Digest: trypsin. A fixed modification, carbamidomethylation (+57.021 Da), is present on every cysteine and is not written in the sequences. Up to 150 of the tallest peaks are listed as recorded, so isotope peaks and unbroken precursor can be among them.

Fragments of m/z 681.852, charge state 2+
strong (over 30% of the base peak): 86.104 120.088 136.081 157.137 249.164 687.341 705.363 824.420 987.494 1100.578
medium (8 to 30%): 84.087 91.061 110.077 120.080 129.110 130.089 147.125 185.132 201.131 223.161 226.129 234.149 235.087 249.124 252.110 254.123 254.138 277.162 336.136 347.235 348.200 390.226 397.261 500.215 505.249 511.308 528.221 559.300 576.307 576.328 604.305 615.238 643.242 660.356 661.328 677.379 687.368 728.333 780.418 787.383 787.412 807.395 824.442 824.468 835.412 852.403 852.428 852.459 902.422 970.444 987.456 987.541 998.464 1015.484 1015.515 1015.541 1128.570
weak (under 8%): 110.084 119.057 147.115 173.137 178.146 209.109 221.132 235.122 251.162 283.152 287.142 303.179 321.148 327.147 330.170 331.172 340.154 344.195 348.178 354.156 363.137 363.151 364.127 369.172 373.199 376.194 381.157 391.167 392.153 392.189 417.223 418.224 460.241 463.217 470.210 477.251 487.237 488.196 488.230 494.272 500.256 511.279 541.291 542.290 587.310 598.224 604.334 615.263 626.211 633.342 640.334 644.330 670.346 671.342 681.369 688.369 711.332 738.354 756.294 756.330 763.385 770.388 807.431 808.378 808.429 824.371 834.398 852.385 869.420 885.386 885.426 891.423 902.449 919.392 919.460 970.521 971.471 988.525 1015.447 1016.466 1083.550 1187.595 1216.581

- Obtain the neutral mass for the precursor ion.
  The m/z less the proton mass (1.00728), all multiplied by 2, is 1361.689 Da.

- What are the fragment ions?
  y1 147.115
y3 397.261
y4 511.308
y5 640.334
y6 787.412
y7 902.449
y8 1015.515
b2 185.132
b3 348.200
b5 576.307
b7 852.403
b10 1216.581
y1-NH3 130.089
y4-NH3 494.272
y6-NH3 770.388
y7-NH3 885.426
y8-NH3 998.464
b6-H2O 705.363
b7-H2O 834.398
a2 157.137
a7 824.420
F immonium 120.080

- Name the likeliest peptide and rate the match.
  AIYLDFENHIK 99%

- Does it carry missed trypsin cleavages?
  No, none.